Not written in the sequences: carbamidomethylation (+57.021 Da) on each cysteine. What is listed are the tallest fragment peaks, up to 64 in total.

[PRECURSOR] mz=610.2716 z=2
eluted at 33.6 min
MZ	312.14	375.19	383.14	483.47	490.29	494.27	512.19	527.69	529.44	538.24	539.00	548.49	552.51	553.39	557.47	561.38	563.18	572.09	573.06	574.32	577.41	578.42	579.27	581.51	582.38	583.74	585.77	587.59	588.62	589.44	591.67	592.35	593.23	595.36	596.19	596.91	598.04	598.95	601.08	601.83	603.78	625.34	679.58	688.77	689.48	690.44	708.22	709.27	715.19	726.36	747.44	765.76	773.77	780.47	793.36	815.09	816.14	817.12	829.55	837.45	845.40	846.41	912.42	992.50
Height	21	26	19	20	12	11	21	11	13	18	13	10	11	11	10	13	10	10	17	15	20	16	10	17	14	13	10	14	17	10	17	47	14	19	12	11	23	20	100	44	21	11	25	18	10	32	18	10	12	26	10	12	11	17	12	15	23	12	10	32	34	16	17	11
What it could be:
#1 GSYWTLHPDSG, probability 99%
Modifications: none
Molecular formula: C55H74N14O18
Mass error: -1.6 ppm
Intensity explained: 24%
Measured neutral mass: 1218.529 Da
Order not shown by the fragments: G1-S2, P8-G11
Fragment assignments:
375.19 y4
494.27 b4
512.19 y5
538.24 y9^2+
601.08 prec-18^2+
625.34 y6
726.36 y7
845.40 b7
846.41 b7 iso1
912.42 y8

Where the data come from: The sample: run type: standard; material: synthetic tryptic peptide pool. Spectra were recorded on Orbitrap Fusion ETD using CID fragmentation. Fragment tolerance: 0.5 m/z. Origin: chemical peptide synthesis.